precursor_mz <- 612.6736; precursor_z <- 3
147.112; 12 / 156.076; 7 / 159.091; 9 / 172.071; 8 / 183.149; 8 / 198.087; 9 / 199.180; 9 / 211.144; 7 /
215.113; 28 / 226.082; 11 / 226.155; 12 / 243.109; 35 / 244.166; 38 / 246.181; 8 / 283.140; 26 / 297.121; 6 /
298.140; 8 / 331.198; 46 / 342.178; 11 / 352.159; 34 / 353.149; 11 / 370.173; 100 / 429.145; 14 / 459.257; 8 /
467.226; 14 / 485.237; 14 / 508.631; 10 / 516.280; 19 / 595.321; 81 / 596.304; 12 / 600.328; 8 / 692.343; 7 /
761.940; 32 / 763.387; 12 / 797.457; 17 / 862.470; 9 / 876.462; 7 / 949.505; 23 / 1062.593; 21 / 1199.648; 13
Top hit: [+57.0215]-NAAPILHLSGMDVTIVK
Probability correct: 0.65
Competing matches: n/a
Labelled peaks: 147.112 -> y1 | 172.071 -> b1 | 215.113 -> a2 | 226.082 -> b2-NH3 | 243.109 -> b2 | 246.181 -> y2 | 297.121 -> b3-NH3 | 516.280 -> b10++ | 600.328 -> y11++ | 761.940 -> y14++ | 797.457 -> y15++ | 862.470 -> y8 | 949.505 -> y9 | 1062.593 -> y10 | 1199.648 -> y11

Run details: Species: Homo sapiens. Recorded for this sample: strain: HEK-293T; material: cells; genotype: Flag empty vector; treatment: anti-Flag immunoprecipitation; time: 48 h after transfection; extract: Flag M2-agarose pull-down, SDS-PAGE. The peptides result from digestion with trypsin. MS2 spectra: HCD, acquired on Orbitrap Fusion Lumos.